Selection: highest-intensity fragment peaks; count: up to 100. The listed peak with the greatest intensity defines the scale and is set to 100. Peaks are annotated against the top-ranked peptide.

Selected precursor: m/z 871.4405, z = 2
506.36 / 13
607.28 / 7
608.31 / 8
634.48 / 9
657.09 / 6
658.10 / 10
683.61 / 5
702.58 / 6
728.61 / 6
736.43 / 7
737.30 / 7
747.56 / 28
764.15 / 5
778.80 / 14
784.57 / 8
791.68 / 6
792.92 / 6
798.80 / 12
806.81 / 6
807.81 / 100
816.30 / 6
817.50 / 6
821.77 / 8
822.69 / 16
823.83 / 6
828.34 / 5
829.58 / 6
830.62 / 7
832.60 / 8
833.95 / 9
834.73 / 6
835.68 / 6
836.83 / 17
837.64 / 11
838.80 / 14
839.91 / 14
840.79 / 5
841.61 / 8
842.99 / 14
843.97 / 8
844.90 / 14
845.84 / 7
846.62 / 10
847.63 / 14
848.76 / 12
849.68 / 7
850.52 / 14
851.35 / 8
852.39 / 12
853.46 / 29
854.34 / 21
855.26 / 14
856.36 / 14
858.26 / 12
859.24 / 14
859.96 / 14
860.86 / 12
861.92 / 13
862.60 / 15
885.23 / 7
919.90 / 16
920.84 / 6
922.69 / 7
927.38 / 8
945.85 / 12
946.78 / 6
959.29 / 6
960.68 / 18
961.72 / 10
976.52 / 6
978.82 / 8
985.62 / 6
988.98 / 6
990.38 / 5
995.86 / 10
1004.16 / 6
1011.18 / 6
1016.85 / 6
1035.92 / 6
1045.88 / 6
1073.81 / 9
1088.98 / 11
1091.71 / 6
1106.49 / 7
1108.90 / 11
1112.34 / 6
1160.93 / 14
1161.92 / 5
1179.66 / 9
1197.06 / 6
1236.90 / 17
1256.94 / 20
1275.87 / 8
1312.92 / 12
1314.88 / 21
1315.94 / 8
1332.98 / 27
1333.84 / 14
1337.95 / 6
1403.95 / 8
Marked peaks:
| m/z | ion |
|---|---|
| 506.36 | y4+ |
| 634.48 | y5+ |
| 702.58 | y13++ |
| 747.56 | y6+ |
| 807.81 | y15++ |
| 829.58 | y7-NH3+ |
| 846.62 | y7+ |
| 862.60 | precursor-H2O++ |
| 960.68 | y8+ |
| 961.72 | y8+ isotope |
| 995.86 | b11+ |
| 1073.81 | y9+ |
| 1091.71 | b12-NH3+ |
| 1108.90 | b12+ |
| 1160.93 | y10+ |
| 1161.92 | y10+ isotope |
| 1236.90 | b13+ |
| 1275.87 | y11+ |
| 1332.98 | y12+ |
| 1333.84 | y12+ isotope |
| 1403.95 | y13+ |
Interpretation: GAPLAGDSLNVLQSEDR
Estimated confidence: 99%
Runners-up: none
Monoisotopic mass: 1740.8642 Da
Bond coverage: 11 of 16

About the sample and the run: In terms of species, the sample is from Selaginella moellendorffii. The sample: run type: fraction series; material: green tissue; extract: native protein extract, size exclusion chromatography; fraction: SEC fraction 23. Proteolytic enzyme: trypsin. MS instrument: Orbitrap Fusion Lumos. Fragments were measured at unit resolution, so match them within 0.5 m/z.